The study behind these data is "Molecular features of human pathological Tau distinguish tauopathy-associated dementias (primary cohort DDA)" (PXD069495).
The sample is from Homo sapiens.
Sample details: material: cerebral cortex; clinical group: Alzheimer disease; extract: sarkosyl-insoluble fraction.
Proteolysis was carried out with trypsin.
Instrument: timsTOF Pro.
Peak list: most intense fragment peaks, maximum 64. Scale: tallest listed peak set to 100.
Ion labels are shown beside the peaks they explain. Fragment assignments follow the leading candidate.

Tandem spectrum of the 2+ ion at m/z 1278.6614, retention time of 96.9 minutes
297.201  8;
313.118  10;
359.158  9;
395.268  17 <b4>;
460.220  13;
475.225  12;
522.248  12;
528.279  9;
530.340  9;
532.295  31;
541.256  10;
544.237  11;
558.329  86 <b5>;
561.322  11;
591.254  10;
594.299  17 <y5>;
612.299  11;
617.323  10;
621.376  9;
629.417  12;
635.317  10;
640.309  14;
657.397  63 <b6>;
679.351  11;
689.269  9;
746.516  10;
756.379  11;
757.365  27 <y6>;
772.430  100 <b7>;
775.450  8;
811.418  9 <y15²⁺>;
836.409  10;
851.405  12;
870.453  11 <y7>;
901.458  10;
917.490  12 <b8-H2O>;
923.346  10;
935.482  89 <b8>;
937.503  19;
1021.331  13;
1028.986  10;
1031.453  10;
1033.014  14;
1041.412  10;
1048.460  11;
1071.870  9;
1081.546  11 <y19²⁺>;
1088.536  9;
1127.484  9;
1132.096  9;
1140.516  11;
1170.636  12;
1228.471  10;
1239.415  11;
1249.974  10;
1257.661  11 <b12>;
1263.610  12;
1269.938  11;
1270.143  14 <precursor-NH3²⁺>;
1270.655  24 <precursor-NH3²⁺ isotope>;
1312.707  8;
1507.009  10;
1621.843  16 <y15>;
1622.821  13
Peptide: VPVVYVDYPGPASLTQIYGTFNR
Confidence: good
Mods: none
Molecular formula: C120H178N28O34
Mass error: +0.9 ppm
Bond coverage: 9 of 22
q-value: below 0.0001
Protein match: Cytoplasmic dynein 1 heavy chain 1 (DYNC1H1, Q14204)
Neutral mass: 2555.308 Da
Cleavage: one end was not made by the enzyme
Stretches of unproven order: V1-V4, P9-A12, S13-Q16, G19-R23